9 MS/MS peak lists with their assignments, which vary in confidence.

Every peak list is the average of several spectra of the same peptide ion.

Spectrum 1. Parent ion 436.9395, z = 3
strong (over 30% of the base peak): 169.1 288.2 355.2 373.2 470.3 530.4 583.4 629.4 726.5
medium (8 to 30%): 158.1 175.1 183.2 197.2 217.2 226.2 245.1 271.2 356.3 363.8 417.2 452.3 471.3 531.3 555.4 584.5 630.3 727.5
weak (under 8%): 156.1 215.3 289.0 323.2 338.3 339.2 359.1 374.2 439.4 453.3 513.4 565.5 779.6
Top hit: KPFPIPVLELR
Match confidence: 99%
Chemical formula: C64H105N15O14
Calculated monoisotopic mass: 1307.7965 Da
Order not shown by the fragments: K1-P2
Explained peaks: 158.1: y1-NH3 | 175.1: y1 | 226.2: b2 | 271.2: y2-NH3 | 288.2: y2 | 363.8: y6++ | 373.2: b3 | 374.2: b3 isotope | 417.2: y3 | 452.3: b4-H2O | 470.3: b4 | 471.3: b4 isotope | 530.4: y4 | 531.3: y4 isotope | 583.4: b5 | 584.5: b5 isotope | 629.4: y5 | 630.3: y5 isotope | 726.5: y6 | 727.5: y6 isotope | 779.6: b7

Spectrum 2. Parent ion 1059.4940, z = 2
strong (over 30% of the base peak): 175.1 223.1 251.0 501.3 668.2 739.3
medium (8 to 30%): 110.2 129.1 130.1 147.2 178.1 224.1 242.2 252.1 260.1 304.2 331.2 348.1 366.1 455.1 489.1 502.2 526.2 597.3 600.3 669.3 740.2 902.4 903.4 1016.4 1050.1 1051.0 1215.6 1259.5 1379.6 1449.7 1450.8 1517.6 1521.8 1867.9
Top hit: HIDC(+57.02)AAAYNN(+0.98)EEEVGLALK
Match confidence: 85%
Other candidates: HIDC(+57.02)AAAYN(+0.98)NEEEVGLALK (15%)
The site of the modification is ambiguous.
Chemical formula: C90H140N24O33S
Calculated monoisotopic mass: 2116.9735 Da
Order not shown by the fragments: H1-I2, N10-V14, G15-L16
Explained peaks under the best match: 129.1: y1-H2O | 147.2: y1 | 223.1: a2 | 242.2: y2-H2O | 251.0: b2 | 260.1: y2 | 331.2: y3 | 348.1: b3-H2O | 366.1: b3 | 501.3: y5 | 502.2: y5 isotope | 526.2: b4 | 597.3: b5 | 668.2: b6 | 669.3: b6 isotope | 739.3: b7 | 740.2: b7 isotope | 902.4: b8 | 1016.4: b9 | 1379.6: y12 | 1450.8: y13 | 1521.8: y14 | 1867.9: y17

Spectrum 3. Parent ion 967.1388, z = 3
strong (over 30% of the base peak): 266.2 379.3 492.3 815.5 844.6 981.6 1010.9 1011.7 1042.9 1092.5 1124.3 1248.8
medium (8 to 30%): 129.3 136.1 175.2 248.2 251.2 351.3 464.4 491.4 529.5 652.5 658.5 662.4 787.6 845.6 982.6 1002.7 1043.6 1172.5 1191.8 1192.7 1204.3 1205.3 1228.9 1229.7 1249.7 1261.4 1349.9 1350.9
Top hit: GAHLLC(+57.02)YPGAFN(+0.98)M(+15.99)TTGPLHWELLQR
Match confidence: 99%
Chemical formula: C131H195N35O36S2
Calculated monoisotopic mass: 2898.3945 Da
Order not shown by the fragments: G1-A2, P8-T14, P17-L18, L22-Q24
Explained peaks: 129.3: b2 | 136.1: imm. Y | 175.2: y1 | 248.2: b3-H2O | 266.2: b3 | 351.3: a4 | 379.3: b4 | 464.4: a5 | 491.4: y7++ | 492.3: b5 | 529.5: y4 | 658.5: y5 | 815.5: b7 | 844.6: y6 | 845.6: y6 isotope | 981.6: y7 | 982.6: y7 isotope | 1042.9: y18++ | 1124.3: y19++ | 1191.8: y9 | 1192.7: y9 isotope | 1248.8: y10 | 1249.7: y10 isotope | 1261.4: y21++ | 1349.9: y11 | 1350.9: y11 isotope

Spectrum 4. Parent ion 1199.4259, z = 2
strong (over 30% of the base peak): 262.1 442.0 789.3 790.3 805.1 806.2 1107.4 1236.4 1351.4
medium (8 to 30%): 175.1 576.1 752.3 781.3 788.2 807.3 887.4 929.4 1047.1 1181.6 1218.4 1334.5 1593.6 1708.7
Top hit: GGDDDDDDLEDEADDDKADDDK
Match confidence: 90%
Chemical formula: C90H132N24O53
Calculated monoisotopic mass: 2396.8372 Da
Order not shown by the fragments: G1-D7, L9-E10, A13-D15, D16-D20, D21-K22
Explained peaks: 262.1: y2 | 442.0: b5-H2O | 789.3: y7-NH3 | 790.3: y7-NH3 isotope | 805.1: b8 | 806.2: y7 | 807.3: y7 isotope | 1047.1: b10 | 1107.4: y10 | 1218.4: y11-H2O | 1236.4: y11 | 1334.5: y12-NH3 | 1351.4: y12 | 1593.6: y14 | 1708.7: y15

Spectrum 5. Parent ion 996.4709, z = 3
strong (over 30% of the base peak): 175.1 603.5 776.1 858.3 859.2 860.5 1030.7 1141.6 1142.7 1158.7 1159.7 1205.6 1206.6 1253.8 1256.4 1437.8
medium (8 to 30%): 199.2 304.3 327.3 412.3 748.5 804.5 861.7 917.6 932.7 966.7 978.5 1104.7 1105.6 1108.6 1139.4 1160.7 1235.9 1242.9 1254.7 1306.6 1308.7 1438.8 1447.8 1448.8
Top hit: KTGM(+15.99)SLIIGIYDEPM(+15.99)TPGQC(+57.02)NM(+15.99)VVER
Match confidence: 90%
Chemical formula: C125H207N33O43S4
Calculated monoisotopic mass: 2986.3908 Da
Order not shown by the fragments: K1-G9, Y11-D12, P14-M15, G18-V24
Explained peaks: 175.1: y1 | 304.3: y2 | 603.5: y10++ | 776.1: y13++ | 917.6: b9 | 1030.7: b10 | 1108.6: y9 | 1205.6: y10 | 1206.6: y10 isotope | 1306.6: y11 | 1308.7: b12 | 1437.8: b13 | 1438.8: b13 isotope

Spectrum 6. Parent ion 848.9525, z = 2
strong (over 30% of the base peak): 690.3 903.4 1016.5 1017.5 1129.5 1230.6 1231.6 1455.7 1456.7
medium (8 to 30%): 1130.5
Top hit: IQPQTLLNVADNSGAR
Match confidence: 90%
Chemical formula: C71H121N23O25
Calculated monoisotopic mass: 1695.8904 Da
Order not shown by the fragments: I1-Q2, P3-Q4, N8-V9, A10-R16
Explained peaks: 690.3: y7 | 903.4: y9 | 1016.5: y10 | 1017.5: y10 isotope | 1129.5: y11 | 1130.5: y11 isotope | 1230.6: y12 | 1231.6: y12 isotope | 1455.7: y14 | 1456.7: y14 isotope

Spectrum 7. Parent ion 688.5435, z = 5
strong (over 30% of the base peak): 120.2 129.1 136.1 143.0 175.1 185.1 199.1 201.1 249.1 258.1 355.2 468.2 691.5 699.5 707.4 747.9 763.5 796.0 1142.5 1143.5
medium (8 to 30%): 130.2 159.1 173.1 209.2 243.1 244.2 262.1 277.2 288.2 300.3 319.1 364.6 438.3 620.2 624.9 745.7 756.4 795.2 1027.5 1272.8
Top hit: FQ(+0.98)SSAVAALQEAAEAYLVGLFEDTNLC(+57.02)AIHAK
Match confidence: 70%
Other candidates: FQSSAVAALQ(+0.98)EAAEAYLVGLFEDTNLC(+57.02)AIHAK (10%); FQSSAVAALQEAAEAYLVGLFEDTN(+0.98)LC(+57.02)AIHAK (10%)
The site of the modification is ambiguous.
Explained peaks under the best match: 120.2: imm. F | 129.1: y1-H2O | 136.1: imm. Y | 249.1: a2 | 277.2: b2 | 355.2: y3 | 468.2: y4 | 699.5: y6 | 763.5: b8 | 795.2: y14++ | 1027.5: y9 | 1142.5: y10

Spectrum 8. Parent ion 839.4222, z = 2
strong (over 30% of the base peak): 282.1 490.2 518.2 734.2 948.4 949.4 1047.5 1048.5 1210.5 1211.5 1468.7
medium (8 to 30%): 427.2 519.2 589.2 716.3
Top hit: IPAWYVTLEDDLDK
Match confidence: 90%
Chemical formula: C78H116N16O25
Calculated monoisotopic mass: 1676.8298 Da
Order not shown by the fragments: I1-A3, T7-L8, E9-D10, D11-K14
Explained peaks: 282.1: b3 | 490.2: y4 | 716.3: y6-H2O | 734.2: y6 | 948.4: y8 | 949.4: y8 isotope | 1047.5: y9 | 1048.5: y9 isotope | 1210.5: y10 | 1211.5: y10 isotope

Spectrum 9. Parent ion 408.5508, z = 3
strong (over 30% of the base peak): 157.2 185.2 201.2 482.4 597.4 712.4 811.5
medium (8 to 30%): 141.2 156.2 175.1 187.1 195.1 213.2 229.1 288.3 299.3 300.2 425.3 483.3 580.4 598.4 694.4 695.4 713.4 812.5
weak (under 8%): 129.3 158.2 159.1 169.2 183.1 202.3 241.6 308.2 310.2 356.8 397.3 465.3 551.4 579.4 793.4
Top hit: LADIVDN(+0.98)GHLR
Match confidence: 99%
Chemical formula: C52H86N16O18
Calculated monoisotopic mass: 1222.6306 Da
Order not shown by the fragments: L1-A2
Explained peaks: 157.2: a2 or y1-H2O | 175.1: y1 | 185.2: b2 | 213.2: y3++ | 288.3: y2 | 299.3: y5++ | 300.2: b3 | 356.8: y6++ | 397.3: y7-H2O++ | 425.3: y3 | 465.3: y4-NH3 | 482.4: y4 | 483.3: y4 isotope | 580.4: y5-NH3 | 597.4: y5 | 598.4: y5 isotope | 694.4: y6-H2O | 695.4: y6-NH3 | 712.4: y6 | 713.4: y6 isotope | 793.4: y7-H2O | 811.5: y7 | 812.5: y7 isotope

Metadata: The sample comes from Zea mays. MS2 fragmentation method: HCD. Fragments were measured at unit resolution, so match them within 0.5 m/z.